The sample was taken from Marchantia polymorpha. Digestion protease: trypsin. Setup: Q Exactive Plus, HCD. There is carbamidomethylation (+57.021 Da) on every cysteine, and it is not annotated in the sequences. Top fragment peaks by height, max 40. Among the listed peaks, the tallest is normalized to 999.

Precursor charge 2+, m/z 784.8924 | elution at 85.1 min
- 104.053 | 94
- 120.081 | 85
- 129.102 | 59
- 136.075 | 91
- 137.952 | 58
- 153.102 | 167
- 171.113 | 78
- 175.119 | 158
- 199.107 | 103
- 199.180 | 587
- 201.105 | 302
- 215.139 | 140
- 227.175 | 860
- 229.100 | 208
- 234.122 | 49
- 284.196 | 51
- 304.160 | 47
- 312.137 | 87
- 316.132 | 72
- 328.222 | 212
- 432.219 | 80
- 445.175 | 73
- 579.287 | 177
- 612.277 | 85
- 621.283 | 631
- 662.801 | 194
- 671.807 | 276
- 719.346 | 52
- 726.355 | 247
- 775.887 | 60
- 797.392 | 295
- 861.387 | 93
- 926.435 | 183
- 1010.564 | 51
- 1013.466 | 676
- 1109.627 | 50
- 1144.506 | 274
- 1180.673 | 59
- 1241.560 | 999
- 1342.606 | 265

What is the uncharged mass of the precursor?
1567.770 Da, found by subtracting 1.00728 from the m/z and multiplying the difference by 2.

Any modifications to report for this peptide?
Modifications to report: none.

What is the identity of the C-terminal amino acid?
Arginine (R).

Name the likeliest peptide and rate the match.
{"ILTPMSEAFFQER": 0.99}

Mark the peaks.
1241.560 = y10; 227.175 = b2; 1013.466 = y8; 621.283 = y10^2; 199.180 = a2; 201.105 = int PM-28; 797.392 = y6; 671.807 = y11^2; 1144.506 = y9; 1342.606 = y11; 726.355 = y5; 328.222 = b3; 229.100 = int PM; 662.801 = y11-18^2; 926.435 = y7; 579.287 = y4; 175.119 = y1; 215.139 = int LT; 199.107 = int TP; 104.053 = imm. M; 120.081 = imm. F; 612.277 = y10-18^2; 432.219 = y3; 171.113 = int TP-28; 445.175 = int PMSE; 316.132 = int PMS; 775.887 = prec-18^2; 719.346 = y12-18^2; 304.160 = y2